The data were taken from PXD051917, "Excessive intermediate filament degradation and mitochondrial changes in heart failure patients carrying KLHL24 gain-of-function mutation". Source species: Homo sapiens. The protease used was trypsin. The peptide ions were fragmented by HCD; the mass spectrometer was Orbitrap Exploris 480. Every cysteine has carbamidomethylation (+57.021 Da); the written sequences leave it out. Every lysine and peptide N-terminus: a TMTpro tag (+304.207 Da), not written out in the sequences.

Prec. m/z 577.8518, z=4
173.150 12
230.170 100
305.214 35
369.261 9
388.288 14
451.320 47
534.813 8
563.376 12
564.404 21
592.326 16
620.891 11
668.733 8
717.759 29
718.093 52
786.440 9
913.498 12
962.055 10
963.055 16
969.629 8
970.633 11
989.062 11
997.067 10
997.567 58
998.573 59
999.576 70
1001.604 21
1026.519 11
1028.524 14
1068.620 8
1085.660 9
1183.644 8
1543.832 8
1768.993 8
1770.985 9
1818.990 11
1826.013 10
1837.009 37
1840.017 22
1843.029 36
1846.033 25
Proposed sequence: KSEDDEKLK
ID confidence: secure, 99%
Calculated monoisotopic mass: 2307.3792 Da | Bonds covered: 5 of 8 | Protein's organism: Homo sapiens | Neutral mass: 2307.378 Da | Stretches of unproven order: S2-D4, E6-K7
Identified fragments:
y1 +K: 451.320
y2 +L: 564.404
y4^2 +EK: 563.376
y5^2 +D: 620.891
y8^2 +SED: 786.440
b1^2 +K: 369.261
b4 +SED: 1068.620
b4^2: 534.813
b5 +D: 1183.644
b5^2: 592.326
intact tag: 305.214